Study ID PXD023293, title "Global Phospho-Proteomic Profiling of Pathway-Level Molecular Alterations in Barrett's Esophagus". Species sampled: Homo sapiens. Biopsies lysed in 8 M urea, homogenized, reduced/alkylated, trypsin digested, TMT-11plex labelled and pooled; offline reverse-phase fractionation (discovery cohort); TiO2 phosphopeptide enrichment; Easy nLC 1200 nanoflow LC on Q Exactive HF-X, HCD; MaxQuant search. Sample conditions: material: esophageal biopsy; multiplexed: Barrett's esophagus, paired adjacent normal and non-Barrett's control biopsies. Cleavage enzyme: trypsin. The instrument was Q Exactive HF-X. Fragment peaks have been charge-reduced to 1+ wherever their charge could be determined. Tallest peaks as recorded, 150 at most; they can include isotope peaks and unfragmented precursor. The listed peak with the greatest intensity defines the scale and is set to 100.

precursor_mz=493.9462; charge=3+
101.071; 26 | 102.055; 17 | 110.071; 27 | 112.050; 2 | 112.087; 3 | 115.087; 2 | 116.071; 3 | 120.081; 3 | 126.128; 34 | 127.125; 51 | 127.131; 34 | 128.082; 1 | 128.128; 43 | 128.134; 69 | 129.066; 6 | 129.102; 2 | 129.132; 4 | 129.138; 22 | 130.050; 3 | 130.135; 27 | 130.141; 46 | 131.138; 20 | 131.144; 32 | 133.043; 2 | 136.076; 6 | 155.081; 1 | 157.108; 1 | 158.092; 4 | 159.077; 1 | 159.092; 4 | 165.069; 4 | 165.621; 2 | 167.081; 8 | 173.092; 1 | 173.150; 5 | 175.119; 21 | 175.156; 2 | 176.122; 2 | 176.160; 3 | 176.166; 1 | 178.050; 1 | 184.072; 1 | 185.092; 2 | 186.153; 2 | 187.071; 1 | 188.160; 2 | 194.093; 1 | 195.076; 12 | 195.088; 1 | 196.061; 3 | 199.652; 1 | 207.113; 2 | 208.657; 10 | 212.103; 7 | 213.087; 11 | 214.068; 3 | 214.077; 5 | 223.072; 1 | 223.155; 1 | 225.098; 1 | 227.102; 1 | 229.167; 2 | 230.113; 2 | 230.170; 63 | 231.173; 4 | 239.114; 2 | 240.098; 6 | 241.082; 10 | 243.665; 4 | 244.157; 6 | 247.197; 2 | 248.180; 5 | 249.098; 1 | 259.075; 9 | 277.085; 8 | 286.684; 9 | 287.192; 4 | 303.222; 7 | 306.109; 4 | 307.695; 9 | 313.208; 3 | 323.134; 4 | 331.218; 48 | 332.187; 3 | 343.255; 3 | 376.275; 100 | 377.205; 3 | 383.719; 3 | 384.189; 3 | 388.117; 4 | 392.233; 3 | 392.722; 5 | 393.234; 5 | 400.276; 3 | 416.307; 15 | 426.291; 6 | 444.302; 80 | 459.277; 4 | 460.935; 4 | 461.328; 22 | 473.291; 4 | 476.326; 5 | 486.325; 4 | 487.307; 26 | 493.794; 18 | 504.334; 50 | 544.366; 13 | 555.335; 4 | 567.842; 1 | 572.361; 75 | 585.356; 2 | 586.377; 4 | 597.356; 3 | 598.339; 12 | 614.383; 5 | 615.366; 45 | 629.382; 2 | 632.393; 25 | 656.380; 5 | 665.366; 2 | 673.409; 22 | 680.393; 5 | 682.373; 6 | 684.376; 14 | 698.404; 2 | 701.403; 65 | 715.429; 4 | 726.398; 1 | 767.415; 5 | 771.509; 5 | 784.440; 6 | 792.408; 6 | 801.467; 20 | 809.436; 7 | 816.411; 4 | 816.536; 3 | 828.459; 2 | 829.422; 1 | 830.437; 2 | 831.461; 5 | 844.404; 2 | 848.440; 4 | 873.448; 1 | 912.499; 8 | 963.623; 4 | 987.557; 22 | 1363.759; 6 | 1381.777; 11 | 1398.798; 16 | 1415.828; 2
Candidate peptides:
1. [+229.1629]-TIQEM[+15.9949]QQK[+229.1629] - 0.99
Mods: a TMT 6/10/11-plex tag on the N-terminus, oxidation on M5 and a TMT 6/10/11-plex tag on K8
Elemental formula: C57[13C]8H112N14[15N]2O20S
Cleavages seen: 7 of 7
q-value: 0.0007
From protein: Alpha-actinin-4 (ACTN4, O43707)
Position in protein: 324-331
Organism: Homo sapiens
Order not shown by the fragments: none
Annotated peaks: 376.275 = y1, 504.334 = y2, 632.393 = y3, 331.218 = b1, 444.302 = b2, 572.361 = b3, 701.403 = b4, 848.440 = b5, 486.325 = y2-H2O, 487.307 = y2-NH3, 244.157 = y2-NH3(2+), 614.383 = y3-H2O, 615.366 = y3-NH3, 715.429 = y4-CH4SO, 426.291 = b2-H2O, 555.335 = b3-NH3, 684.376 = b4-NH3, 784.440 = b5-CH4SO, 912.499 = b6-CH4SO, 303.222 = a1, 416.307 = a2, 544.366 = a3, 673.409 = a4, 259.075 = internal-EM[+15.9949]-H2O, 277.085 = internal-EM[+15.9949], 101.071 = imm Q, 102.055 = imm E, 230.170 = whole tag, 126.128 = reporter ion, 127.125 = reporter ion, 127.131 = reporter ion, 128.128 = reporter ion, 128.134 = reporter ion, 129.132 = reporter ion, 129.138 = reporter ion, 130.135 = reporter ion, 130.141 = reporter ion, 131.138 = reporter ion, 131.144 = reporter ion, 231.173 = whole tag M+1